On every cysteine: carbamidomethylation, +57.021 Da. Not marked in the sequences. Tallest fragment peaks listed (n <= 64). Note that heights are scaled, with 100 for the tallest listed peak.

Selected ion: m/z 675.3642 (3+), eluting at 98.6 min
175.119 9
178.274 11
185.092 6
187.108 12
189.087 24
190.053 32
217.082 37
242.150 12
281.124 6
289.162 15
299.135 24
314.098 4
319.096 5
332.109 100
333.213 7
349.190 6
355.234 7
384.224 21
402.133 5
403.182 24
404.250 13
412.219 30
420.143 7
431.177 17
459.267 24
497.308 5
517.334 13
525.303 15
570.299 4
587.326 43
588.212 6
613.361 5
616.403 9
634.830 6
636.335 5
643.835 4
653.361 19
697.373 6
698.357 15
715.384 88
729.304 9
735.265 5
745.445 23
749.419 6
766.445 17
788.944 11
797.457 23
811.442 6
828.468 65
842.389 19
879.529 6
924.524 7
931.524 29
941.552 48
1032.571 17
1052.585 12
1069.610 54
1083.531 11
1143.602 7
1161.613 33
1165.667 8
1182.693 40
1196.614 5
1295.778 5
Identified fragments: [(175.12, "y1 +R"), (289.16, "y2 +N"), (459.27, "y3 +K(ac)"), (587.33, "y4 +Q"), (715.38, "y5 +Q"), (828.47, "y6 +L"), (941.55, "y7 +L"), (1069.61, "y8 +Q"), (1182.69, "y9 +L"), (1295.78, "y10 +I"), (797.46, "y13(2+) +PSN"), (217.08, "b2 +SE"), (332.11, "b3 +D"), (431.18, "b4 +V"), (729.30, "b7 +PSN"), (842.39, "b8 +I"), (1083.53, "b10 +LQ"), (1196.61, "b11 +L"), (570.30, "y4-NH3"), (698.36, "y5-NH3"), (811.44, "y6-NH3"), (924.52, "y7-NH3"), (1052.59, "y8-NH3"), (1165.67, "y9-NH3"), (788.94, "y13-NH3(2+)"), (314.10, "b3-H2O"), (189.09, "a2"), (403.18, "a4"), (185.09, "int(PS)"), (242.15, "int(LQ)"), (281.12, "int(PSN-H2O)"), (299.14, "int(PSN)"), (355.23, "int(ILQ)"), (412.22, "int(PSNI)"), (525.30, "int(PSNIL)"), (653.36, "int(PSNILQ)")]
Peptide: SEDVPSNILQLLQQK(ac)NR
Confidence: 90%
Precursor mass error: +0.5 ppm | Explained intensity: 72% | Backbone bonds with an ion: 13 of 16 | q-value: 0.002 | Observed mass: 2023.071 Da | Order not shown by the fragments: S1-E2, P5-N7

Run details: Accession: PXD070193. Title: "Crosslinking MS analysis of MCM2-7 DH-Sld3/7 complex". Derived from Saccharomyces cerevisiae. Recorded for this sample: run type: fraction series; material: purified MCM2-7 double hexamer-Sld3/Sld7 protein complex; treatment: BS3 crosslinking; dose: 5 mM BS3; extract: tryptic peptides, size exclusion enriched crosslinked peptides; fraction: SEC fraction 9. The sample was digested using trypsin. Note that the instrument was Orbitrap Fusion Lumos.